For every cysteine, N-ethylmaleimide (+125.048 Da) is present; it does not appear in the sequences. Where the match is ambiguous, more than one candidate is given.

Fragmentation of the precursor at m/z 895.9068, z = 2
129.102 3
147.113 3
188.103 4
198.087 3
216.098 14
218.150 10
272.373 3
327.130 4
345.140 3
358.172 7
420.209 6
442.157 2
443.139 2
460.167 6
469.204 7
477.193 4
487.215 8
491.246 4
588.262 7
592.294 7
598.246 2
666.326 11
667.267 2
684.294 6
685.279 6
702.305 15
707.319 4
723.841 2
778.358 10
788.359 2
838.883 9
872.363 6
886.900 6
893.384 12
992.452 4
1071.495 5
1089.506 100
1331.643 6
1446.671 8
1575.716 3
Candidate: NTEDK(gg)PVDADTASDAK
Chance of being right: 0.99
Runners-up: nothing close
Modified residues: a diglycine remnant of ubiquitin on K5 | Precursor mass error: +1.4 ppm | Explained intensity: 95% | Bond coverage: 14 of 15 | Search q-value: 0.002 | Organism: Caenorhabditis elegans | Observed mass: 1789.799 Da | Residues the ladder does not order: S13-D14
Peak identities:
129.102: y1-H2O
147.113: y1
188.103: a2
198.087: b2-H2O
216.098: b2
218.150: y2
327.130: b3-H2O
345.140: b3
358.172: internal DK(gg)
420.209: y4
442.157: b4-H2O
443.139: b4-NH3
460.167: b4
469.204: internal EDK(gg)-H2O
487.215: internal EDK(gg)
491.246: y5
588.262: internal TEDK(gg)
592.294: y6
666.326: y12++
684.294: b5-H2O
685.279: b5-NH3
702.305: b5
707.319: y7
723.841: y13++
778.358: y8
788.359: y14++
838.883: y15++
886.900: p-H2O++
893.384: y9
992.452: y10
1071.495: y11-H2O
1089.506: y11
1331.643: y12
1446.671: y13
1575.716: y14

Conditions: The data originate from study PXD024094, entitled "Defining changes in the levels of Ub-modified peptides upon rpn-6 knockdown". organism=Caenorhabditis elegans. Study of how proteasome loss changes ubiquitinated peptides in young adult Caenorhabditis elegans. Day-5 adult worms were fed control vector RNAi or rpn-6 RNAi, and diGly-modified peptides were enriched and quantified label-free. Recorded for this sample: material: whole worms; genotype: wild type; time: day 5 of adulthood; extract: diGly (K-ε-GG) peptide enrichment; treatment: rpn-6 RNAi. enzyme=trypsin. Fragmentation: HCD; instrument: Q Exactive HF.